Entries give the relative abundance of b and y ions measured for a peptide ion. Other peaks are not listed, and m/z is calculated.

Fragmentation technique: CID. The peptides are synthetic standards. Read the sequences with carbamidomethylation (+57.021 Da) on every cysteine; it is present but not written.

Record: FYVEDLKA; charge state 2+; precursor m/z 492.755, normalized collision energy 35
* 895.456,25 "b7"
* 837.435,63 "y7"
* 767.361,101 "b6"
* 674.372,1000 "y6"
* 654.277,127 "b5"
* 575.304,253 "y5"
* 539.250,38 "b4"
* 448.232,139 "b7++"
* 446.261,63 "y4"
* 410.207,127 "b3"
* 337.690,152 "y6++"
* 331.234,165 "y3"
* 311.139,468 "b2"
* 218.150,25 "y2"

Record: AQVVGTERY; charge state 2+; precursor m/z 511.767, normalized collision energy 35
* 841.453,100 "b8"
* 823.431,760 "y7"
* 724.362,1000 "y6"
* 685.352,20 "b7"
* 625.294,1000 "y5"
* 568.273,140 "y4"
* 556.309,40 "b6"
* 476.248,40 "y8++"
* 467.225,110 "y3"
* 455.261,600 "b5"
* 421.230,250 "b8++"
* 412.219,110 "y7++"
* 398.240,420 "b4"
* 338.182,50 "y2"
* 299.171,690 "b3"
* 200.103,600 "b2"
* 182.081,40 "y1"

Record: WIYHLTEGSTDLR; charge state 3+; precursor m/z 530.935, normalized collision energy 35
* 1000.489,20 "b8"
* 943.467,82 "b7"
* 878.421,41 "y8"
* 814.425,82 "b6"
* 777.374,143 "y7"
* 713.377,61 "b5"
* 702.859,224 "y12++"
* 652.301,408 "b11++"
* 648.331,326 "y6"
* 646.318,1000 "y11++"
* 600.293,20 "b4"
* 594.788,20 "b10++"
* 591.310,122 "y5"
* 544.264,41 "b9++"
* 504.278,204 "y4"
* 500.748,143 "b8++"
* 496.256,41 "y9++"
* 472.237,204 "b7++"
* 463.234,122 "b3"
* 439.714,61 "y8++"
* 407.716,122 "b6++"
* 403.230,143 "y3"
* 357.192,41 "b5++"
* 300.171,163 "b2"
* 296.158,41 "y5++"
* 288.203,735 "y2"

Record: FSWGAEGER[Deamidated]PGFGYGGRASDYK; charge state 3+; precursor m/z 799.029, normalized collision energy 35
* 1322.580,15 "b12"
* 1124.988,61 "b21++"
* 1124.506,121 "y21++"
* 1080.990,424 "y20++"
* 1073.501,15 "y10"
* 1043.456,470 "b20++"
* 1021.437,151 "b9"
* 987.951,1000 "y19++"
* 985.943,15 "b19++"
* 959.440,455 "y18++"
* 942.427,15 "b18++"
* 923.921,772 "y17++"
* 906.908,30 "b17++"
* 864.352,76 "b8"
* 859.400,924 "y16++"
* 853.416,45 "y8"
* 830.889,76 "y15++"
* 771.836,30 "b14++"
* 766.368,379 "y14++"
* 735.310,61 "b7"
* 687.826,833 "y13++"
* 678.288,106 "b6"
* 661.794,30 "b12++"
* 639.299,15 "y12++"
* 610.788,470 "y11++"
* 583.272,91 "y5"
* 549.246,61 "b5"
* 537.254,61 "y10++"
* 511.222,30 "b9++"
* 478.208,30 "b4"
* 427.212,30 "y8++"
* 421.187,30 "b3"
* 310.176,288 "y2"
* 292.140,15 "y5++"

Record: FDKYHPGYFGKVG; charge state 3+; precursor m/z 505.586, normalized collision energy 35
* 1008.457,20 "b8"
* 824.430,70 "y8"
* 727.377,90 "y7"
* 691.320,670 "b5"
* 684.341,110 "y12++"
* 670.356,360 "y6"
* 626.827,280 "y11++"
* 606.777,70 "b10++"
* 578.267,40 "b9++"
* 562.780,90 "y10++"
* 554.261,30 "b4"
* 481.248,420 "y9++"
* 423.201,80 "b7++"
* 412.719,1000 "y8++"
* 394.690,30 "b6++"
* 391.198,20 "b3"
* 360.224,50 "y4"
* 346.164,40 "b5++"
* 263.103,50 "b2"
* 175.108,50 "y2"

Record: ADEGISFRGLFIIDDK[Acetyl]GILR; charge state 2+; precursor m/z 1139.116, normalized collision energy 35
* 1649.817,200 "b15"
* 1534.790,240 "b14"
* 1419.763,20 "b13"
* 1401.810,60 "y12"
* 1344.789,10 "y11"
* 1306.679,10 "b12"
* 1231.704,30 "y10"
* 1193.595,10 "b11"
* 1103.597,10 "y19++"
* 1084.636,20 "y9"
* 1046.526,1000 "b10"
* 995.518,20 "b18++"
* 981.562,220 "y17++"
* 971.552,40 "y8"
* 953.051,20 "y16++"
* 896.509,30 "y15++"
* 876.421,20 "b8"
* 858.468,30 "y7"
* 852.993,20 "y14++"
* 825.412,10 "b15++"
* 743.441,290 "y6"
* 628.414,390 "y5"
* 458.309,10 "y4"

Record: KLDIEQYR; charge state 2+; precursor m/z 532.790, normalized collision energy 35
* 936.479,690 "y7"
* 890.462,40 "b7"
* 823.394,1000 "y6"
* 727.398,20 "b6"
* 708.367,440 "y5"
* 599.340,50 "b5"
* 595.283,320 "y4"
* 470.297,50 "b4"
* 468.743,40 "y7++"
* 466.241,180 "y3"
* 357.213,130 "b3"
* 338.182,50 "y2"
* 242.186,60 "b2"
* 175.119,30 "y1"

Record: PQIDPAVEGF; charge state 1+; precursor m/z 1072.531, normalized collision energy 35
* 907.452,260 "b9"
* 850.430,790 "b8"
* 847.420,40 "y8"
* 734.336,110 "y7"
* 721.388,600 "b7"
* 622.320,160 "b6"
* 619.309,1000 "y6"
* 551.282,20 "b5"
* 522.256,10 "y5"
* 454.230,630 "b4"
* 451.219,30 "y4"
* 352.150,20 "y3"
* 339.203,80 "b3"

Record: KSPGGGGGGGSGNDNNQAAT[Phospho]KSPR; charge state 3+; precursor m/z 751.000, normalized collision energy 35
* 1199.504,17 "b15"
* 1166.531,17 "y10"
* 1085.461,85 "b14"
* 1061.948,119 "y23++"
* 1018.432,407 "y22++"
* 990.414,68 "b22++"
* 970.434,458 "b13"
* 969.906,203 "y21++"
* 946.898,17 "b21++"
* 941.395,102 "y20++"
* 912.885,51 "y19++"
* 884.374,68 "y18++"
* 856.391,51 "b12"
* 827.352,34 "y16++"
* 810.387,34 "y7"
* 799.369,34 "b11"
* 770.331,17 "y14++"
* 739.350,220 "y6"
* 726.815,34 "y13++"
* 721.306,68 "b17++"
* 712.337,1000 "b10"
* 698.304,85 "y12++"
* 668.313,17 "y5"
* 657.277,34 "b16++"
* 641.283,305 "y11++"
* 600.255,17 "b15++"
* 583.769,186 "y10++"
* 541.273,17 "b7"
* 526.748,51 "y9++"
* 487.299,85 "y4"
* 469.726,17 "y8++"
* 359.204,119 "y3"
* 272.172,102 "y2"

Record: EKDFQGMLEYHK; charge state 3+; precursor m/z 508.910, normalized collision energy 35
* 1241.551,10 "b10"
* 1078.487,20 "b9"
* 949.445,30 "b8"
* 877.424,200 "y7"
* 836.361,190 "b7"
* 820.402,110 "y6"
* 705.320,310 "b6"
* 698.340,40 "y11++"
* 689.362,800 "y5"
* 648.299,60 "b5"
* 634.292,180 "y10++"
* 576.779,100 "y9++"
* 576.278,500 "y4"
* 539.747,10 "b9++"
* 520.240,80 "b4"
* 503.245,1000 "y8++"
* 475.226,40 "b8++"
* 447.235,210 "y3"
* 439.215,150 "y7++"
* 418.684,30 "b7++"
* 410.705,100 "y6++"
* 373.172,50 "b3"
* 353.164,80 "b6++"
* 345.184,150 "y5++"
* 324.653,30 "b5++"
* 288.642,10 "y4++"
* 284.172,30 "y2"
* 258.145,20 "b2"
* 224.121,30 "y3++"
* 147.113,20 "y1"

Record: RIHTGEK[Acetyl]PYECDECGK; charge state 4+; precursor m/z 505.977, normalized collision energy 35
* 897.308,100 "y7"
* 864.469,20 "b7"
* 829.367,10 "b13++"
* 768.265,520 "y6"
* 764.846,20 "b12++"
* 707.333,70 "b11++"
* 694.363,20 "b6"
* 664.268,20 "y10++"
* 627.317,570 "b10++"
* 608.234,330 "y5"
* 606.591,10 "b14+++"
* 579.216,20 "y9++"
* 565.320,20 "b5"
* 562.796,330 "b9++"
* 553.247,60 "b13+++"
* 493.208,210 "y4"
* 486.195,30 "y11+++"
* 481.264,120 "b8++"
* 471.891,190 "b11+++"
* 449.157,110 "y7++"
* 432.738,340 "b7++"
* 418.547,1000 "b10+++"
* 407.251,20 "b3"
* 384.636,310 "y6++"
* 375.533,250 "b9+++"
* 364.165,50 "y3"
* 347.685,10 "b6++"
* 321.179,20 "b8+++"
* 304.621,30 "y5++"
* 288.828,30 "b7+++"
* 204.134,30 "y2"
* 147.113,10 "y1"